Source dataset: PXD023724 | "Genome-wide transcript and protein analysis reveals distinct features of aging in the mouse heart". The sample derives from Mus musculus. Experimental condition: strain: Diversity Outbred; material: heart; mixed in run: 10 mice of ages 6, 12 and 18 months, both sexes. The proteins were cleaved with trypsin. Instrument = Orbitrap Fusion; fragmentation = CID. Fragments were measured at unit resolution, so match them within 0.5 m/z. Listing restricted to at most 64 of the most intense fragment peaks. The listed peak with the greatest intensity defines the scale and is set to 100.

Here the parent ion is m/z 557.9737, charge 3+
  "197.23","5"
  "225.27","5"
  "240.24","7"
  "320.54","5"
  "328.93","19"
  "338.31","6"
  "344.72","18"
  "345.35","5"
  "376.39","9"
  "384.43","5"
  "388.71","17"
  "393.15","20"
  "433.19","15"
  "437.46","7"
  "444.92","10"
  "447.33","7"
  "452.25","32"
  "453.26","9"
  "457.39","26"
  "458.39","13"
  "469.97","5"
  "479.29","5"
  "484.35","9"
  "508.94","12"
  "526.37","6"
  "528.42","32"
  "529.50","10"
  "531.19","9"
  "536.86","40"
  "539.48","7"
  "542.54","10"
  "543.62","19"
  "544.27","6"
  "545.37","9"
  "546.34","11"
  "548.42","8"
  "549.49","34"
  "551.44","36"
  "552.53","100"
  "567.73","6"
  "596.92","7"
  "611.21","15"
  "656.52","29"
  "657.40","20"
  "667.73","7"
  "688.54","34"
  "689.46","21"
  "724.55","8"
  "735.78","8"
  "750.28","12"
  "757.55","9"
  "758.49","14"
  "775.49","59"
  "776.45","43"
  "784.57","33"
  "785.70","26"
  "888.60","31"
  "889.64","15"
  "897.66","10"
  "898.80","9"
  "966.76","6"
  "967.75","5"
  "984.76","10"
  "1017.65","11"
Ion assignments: 338.31 (y2); 452.25 (y3); 551.44 (y4); 688.54 (y5); 775.49 (y6); 888.60 (y7); 444.92 (y7(2+)); 508.94 (y8(2+)); 457.39 (b2); 528.42 (b3); 656.52 (b4); 784.57 (b5); 897.66 (b6); 984.76 (b7); 611.21 (b9(2+)); 758.49 (y6-NH3); 453.26 (y3 iso1); 529.50 (b3 iso1); 889.64 (y7 iso1)
Top hit: (+229.16)-INAQQLSHVNYR, confident
Formula: C70[13C]4H119N22[15N]O21; Calculated monoisotopic mass: 1670.9055 Da; Cleavages seen: 9 of 11; Protein's organism: Mus musculus; Neutral mass: 1670.899 Da; Order not shown by the fragments: I1-N2, Y11-R12